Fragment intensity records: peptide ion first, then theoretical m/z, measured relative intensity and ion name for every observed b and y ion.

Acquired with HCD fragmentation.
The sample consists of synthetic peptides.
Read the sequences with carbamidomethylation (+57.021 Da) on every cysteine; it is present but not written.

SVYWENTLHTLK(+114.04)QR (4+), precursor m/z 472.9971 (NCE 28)
175.119	14	y1
187.108	42	b2
303.178	7	y2
448.757	23	y6^2
505.299	11	y7^2
513.939	7	y11^3
545.315	8	y3
555.823	19	y8^2
568.294	19	y12^3
572.290	7	b13^3
612.844	39	y9^2
658.399	11	y4
677.365	100	y10^2
759.447	23	y5
770.405	49	y11^2
896.506	18	y6

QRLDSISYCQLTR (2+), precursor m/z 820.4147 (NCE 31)
175.119	43	y1
276.167	8	y2
285.167	20	b2
389.251	5	y3
398.251	6	b3
513.278	100	b4
517.309	7	y4
562.264	2	b9^2
600.310	7	b5
626.293	2	b10^2
677.340	10	y5
682.835	2	b11^2
713.394	12	b6
733.359	3	b12^2
756.385	7	y12^2
800.426	10	b7
840.403	13	y6
927.435	37	y7
963.489	11	b8
1040.519	11	y8
1123.520	7	b9
1127.551	72	y9
1242.578	18	y10
1251.579	9	b10
1355.662	26	y11
1364.663	5	b11
1465.710	7	b12

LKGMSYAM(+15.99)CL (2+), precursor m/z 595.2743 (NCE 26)
132.102	9	y1
242.186	18	b2
292.133	100	y2
299.208	2	b3
430.248	13	b4
439.168	41	y3
449.712	16	b8^2
510.205	26	y4
517.280	11	b5
529.727	11	b9^2
673.268	11	y5
680.344	26	b6
751.381	37	b7
760.300	16	y6
898.416	74	b8
948.362	18	y8
1058.447	22	b9
1076.457	16	y9

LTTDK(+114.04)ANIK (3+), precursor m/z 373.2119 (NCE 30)
147.113	100	y1
215.139	46	b2
260.197	36	y2
344.211	6	y5^2
374.240	49	y3
401.725	12	y6^2
445.277	95	y4
452.248	24	y7^2
502.772	6	y8^2
687.415	50	y5
802.442	63	y6
903.489	10	y7

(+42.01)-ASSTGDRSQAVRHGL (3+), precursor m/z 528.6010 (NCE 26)
189.123	3	y2
201.087	17	b2
288.119	4	b3
291.180	1	y5^2
326.182	3	y3
326.698	2	y6^2
482.283	3	y4
512.294	12	y9^2
569.807	8	y10^2
581.352	4	y5
598.318	93	y11^2
629.810	2	b12^2
648.842	100	y12^2
652.389	6	y6
692.358	63	y13^2
698.340	3	b13^2
735.874	74	y14^2

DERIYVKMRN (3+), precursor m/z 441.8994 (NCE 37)
133.061	4	y1
201.093	5	b3^2
245.077	6	b2
274.652	7	y4^2
289.162	12	y2
324.187	2	y5^2
401.178	100	b3
405.718	2	y6^2
420.202	91	y3
462.260	2	y7^2
514.262	83	b4
540.311	4	y8^2
548.297	99	y4
596.319	4	b9^2
604.832	1	y9^2
647.366	24	y5
677.325	63	b5
776.394	8	b6
810.429	5	y6

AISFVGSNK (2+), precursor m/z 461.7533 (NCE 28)
185.128	26	b2
261.156	3	y2
272.160	5	b3
348.188	3	y3
369.693	1	y7^2
405.209	20	y4
504.278	19	y5
651.346	13	y6
738.378	100	y7
851.462	1	y8

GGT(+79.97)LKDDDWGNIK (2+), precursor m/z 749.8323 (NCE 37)
115.050	4	b2
147.113	72	y1
260.197	40	y2
296.064	30	b3
374.240	17	y3
431.261	40	y4
545.762	22	y9^2
602.304	12	y10^2
617.341	80	y5
732.367	27	y6
847.394	29	y7
882.324	11	b8
962.421	100	y8
1090.516	76	y9
1125.425	6	b10
1203.600	12	y10
1239.468	4	b11

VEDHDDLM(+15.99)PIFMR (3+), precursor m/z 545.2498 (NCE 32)
175.119	10	y1
229.118	3	b2
306.159	3	y2
332.186	12	y5^2
356.133	4	b6^2
405.704	3	y6^2
412.675	2	b7^2
453.228	32	y3
481.204	3	b4
486.192	2	b8^2
566.312	9	y4
596.231	4	b5
663.365	100	y5
711.258	23	b6
810.400	1	y6
824.342	44	b7
971.378	11	b8

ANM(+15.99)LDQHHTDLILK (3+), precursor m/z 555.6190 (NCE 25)
147.113	19	y1
186.087	28	b2
260.197	11	y2
333.123	18	b3
420.253	10	y7^2
446.207	1	b4
482.209	1	b8^2
486.365	6	y4
488.782	8	y8^2
552.812	14	y9^2
561.234	4	b5
590.246	5	b10^2
610.325	47	y10^2
646.788	18	b11^2
666.867	77	y11^2
702.440	8	y6
703.330	18	b12^2
740.385	100	y12^2
759.872	5	b13^2
797.406	11	y13^2
839.499	8	y7
976.557	4	y8

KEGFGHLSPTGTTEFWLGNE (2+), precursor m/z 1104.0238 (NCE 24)
258.145	2	b2
262.103	5	y2
319.125	5	y3
432.209	24	y4
462.235	2	b4
519.256	2	b5
618.288	18	y5
656.315	6	b6
721.849	5	b14^2
765.357	8	y6
769.399	20	b7
795.383	19	b15^2
856.431	26	b8
888.423	49	b16^2
894.399	2	y7
944.965	100	b17^2
973.476	26	b18^2
975.455	2	y18^2
995.447	2	y8
1030.497	31	b19^2
1039.976	4	y19^2
1054.532	3	b10
1096.495	2	y9
1111.553	1	b11
1153.516	2	y10
1212.601	3	b12
1313.648	1	b13
1351.616	7	y12
1438.649	2	y13
1442.691	3	b14

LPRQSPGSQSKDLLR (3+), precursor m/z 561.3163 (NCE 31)
175.119	40	y1
291.672	10	b5^2
366.224	20	y6^2
401.287	40	y3
412.225	20	b8^2
473.769	20	y8^2
476.254	10	b9^2
516.314	80	y4
550.807	30	y10^2
582.336	50	b5
641.331	30	b12^2
644.409	40	y5
731.441	100	y6
736.410	40	b7
754.415	10	b14^2
784.929	50	y14^2
823.442	40	b8
859.500	20	y7
951.501	30	b9
1003.553	20	y9
1038.533	10	b10

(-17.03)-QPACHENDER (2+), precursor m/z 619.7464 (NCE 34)
175.119	18	y1
209.092	6	b2
304.162	100	y2
400.170	17	y6^2
419.188	5	y3
440.160	2	b4
480.185	14	y7^2
515.704	8	y8^2
533.231	16	y4
564.230	2	y9^2
577.219	14	b5
662.274	30	y5
706.261	10	b6
799.333	24	y6
820.304	5	b7
935.331	31	b8
959.364	3	y7
1030.401	5	y8
1064.374	4	b9

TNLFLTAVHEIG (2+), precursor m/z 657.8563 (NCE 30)
189.123	1	y2
216.098	100	b2
329.182	48	b3
455.225	30	y4
476.250	8	b4
550.311	4	y10^2
554.293	8	y5
563.798	2	b10^2
589.334	3	b5
625.330	8	y6
726.378	22	y7
839.462	25	y8
986.531	22	y9
1099.615	10	y10
1126.589	2	b10